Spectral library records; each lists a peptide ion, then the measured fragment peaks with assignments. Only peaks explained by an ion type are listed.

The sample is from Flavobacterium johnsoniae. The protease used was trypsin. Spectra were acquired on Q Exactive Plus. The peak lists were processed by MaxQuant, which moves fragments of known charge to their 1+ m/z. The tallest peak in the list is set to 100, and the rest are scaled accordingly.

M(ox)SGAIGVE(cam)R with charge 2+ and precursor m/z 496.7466
72.08	15	immonium V
86.10	46	immonium L/I
171.08	5	b2-CH4SO
175.12	16	y1
198.09	13	internal-SGA-H2O
207.08	23	a2
216.10	5	internal-SGA
235.07	35	b2
292.09	6	b3
299.13	8	b4-CH4SO
315.68	9	y5^2+
335.14	6	a4
361.18	7	y2
363.13	22	b4
414.22	10	y8-H2O^2+
517.27	100	y4
630.36	55	y5
701.40	20	y6
758.42	62	y7
Match probability: 90%